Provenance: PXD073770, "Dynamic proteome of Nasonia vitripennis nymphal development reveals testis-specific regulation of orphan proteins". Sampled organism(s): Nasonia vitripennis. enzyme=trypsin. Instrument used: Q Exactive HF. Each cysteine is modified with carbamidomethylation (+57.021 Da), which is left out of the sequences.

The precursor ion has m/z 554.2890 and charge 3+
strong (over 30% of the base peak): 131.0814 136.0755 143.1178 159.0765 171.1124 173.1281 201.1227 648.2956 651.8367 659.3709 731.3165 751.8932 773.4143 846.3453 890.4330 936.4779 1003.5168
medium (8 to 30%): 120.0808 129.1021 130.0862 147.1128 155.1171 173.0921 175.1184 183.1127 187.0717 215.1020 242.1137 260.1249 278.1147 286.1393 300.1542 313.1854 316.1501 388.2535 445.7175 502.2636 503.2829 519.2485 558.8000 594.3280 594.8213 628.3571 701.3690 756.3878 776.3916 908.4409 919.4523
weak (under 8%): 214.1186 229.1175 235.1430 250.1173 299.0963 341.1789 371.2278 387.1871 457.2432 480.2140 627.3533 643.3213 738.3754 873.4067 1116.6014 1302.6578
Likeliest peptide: SATVDALINKENTER
Confidence: 0.99
Mods: none | Elemental formula: C68H117N21O27 | Share of listed intensity explained: 42% | Cleavages seen: 11 of 14 | From protein: Poly [ADP-ribose] polymerase (A0A7M7T8N1) | Location: 34-48 | Residues the ladder does not order: S1-A2, N12-E14
Assigned peaks: a_2 = 131.08 | b_2 = 159.08 | y_1 = 175.12 | b_3-H2O = 242.11 | b_3 = 260.12 | int. VDA = 286.14 | int. DAL = 300.15 | int. TVD = 316.15 | b_4-H2O = 341.18 | int. ATVD = 387.19 | y_7++ = 445.72 | y_8++ = 502.26 | y_4 = 519.25 | y_9++ = 558.80 | y_10++ = 594.33 | y_11-NH3++ = 643.32 | y_5 = 648.30 | y_11++ = 651.84 | y_12++ = 701.37 | y_13++ = 751.89 | y_6 = 776.39 | y_7-NH3 = 873.41 | y_7 = 890.43 | y_8 = 1003.52 | y_9 = 1116.60 | y_11 = 1302.66
Further peaks fit a co-eluting peptide: AVYNGVDQLK/2 at m/z 553.80, with y_1 = 147.11 | b_2 = 171.11 | y_3 = 388.25 | y_4 = 503.28 | y_6 = 659.37 | y_7 = 773.41 | y_8 = 936.48